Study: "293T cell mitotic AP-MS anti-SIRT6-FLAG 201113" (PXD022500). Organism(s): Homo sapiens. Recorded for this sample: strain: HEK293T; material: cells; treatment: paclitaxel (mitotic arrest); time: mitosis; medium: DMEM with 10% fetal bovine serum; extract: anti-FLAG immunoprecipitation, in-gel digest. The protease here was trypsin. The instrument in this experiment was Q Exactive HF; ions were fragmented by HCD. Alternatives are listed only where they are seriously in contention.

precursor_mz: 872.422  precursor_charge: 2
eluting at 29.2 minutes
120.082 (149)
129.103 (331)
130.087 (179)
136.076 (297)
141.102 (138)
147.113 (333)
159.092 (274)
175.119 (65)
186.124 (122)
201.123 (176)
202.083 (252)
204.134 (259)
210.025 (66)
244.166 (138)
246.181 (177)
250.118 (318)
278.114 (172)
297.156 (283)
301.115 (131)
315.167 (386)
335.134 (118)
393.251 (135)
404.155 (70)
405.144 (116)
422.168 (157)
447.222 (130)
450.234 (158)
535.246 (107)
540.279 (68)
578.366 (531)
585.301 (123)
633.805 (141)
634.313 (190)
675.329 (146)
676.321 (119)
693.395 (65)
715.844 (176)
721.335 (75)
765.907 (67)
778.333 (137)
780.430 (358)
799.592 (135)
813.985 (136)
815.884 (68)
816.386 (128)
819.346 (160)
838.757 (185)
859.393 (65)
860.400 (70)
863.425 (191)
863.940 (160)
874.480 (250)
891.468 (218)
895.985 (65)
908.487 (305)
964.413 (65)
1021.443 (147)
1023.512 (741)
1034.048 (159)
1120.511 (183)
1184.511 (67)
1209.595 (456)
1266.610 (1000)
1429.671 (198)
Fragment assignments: 147.113: y1 +K, 246.181: y2 +V, 393.251: y3 +F, 578.366: y4 +K[+57.0215], 693.395: y5 +D, 780.430: y6 +S, 908.487: y7 +Q, 1023.512: y8 +D, 1209.595: y9 +W, 1266.610: y10 +G, 633.805: y10^2, 1429.671: y11 +Y, 815.884: y13^2 +SN, 201.123: b2 +IS, 315.167: b3 +N, 535.246: b5 +YG, 721.335: b6 +W, 964.413: b8 +DQ, 129.103: y1-H2O, 130.087: y1-NH3, 891.468: y7-NH3, 297.156: b3-H2O, 863.425: p-H2O^2, 202.083: int SN, 250.118: int NY-CO, 278.114: int NY, 335.134: int NYG, 422.168: int SNYG, 120.082: Imm-F, 136.076: Imm-Y, 159.092: Imm-W, 816.386: y13^2 13C
Best match: ISNYGWDQSDK[+57.0215]FVK
Probability: 90%
Runners-up: none in contention
Chemical formula: C79H114N20O25
Calculated mass: 1742.8264 Da
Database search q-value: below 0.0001
Protein: Calcyclin-binding protein (CACYBP, Q9HB71)
Residues: 75-88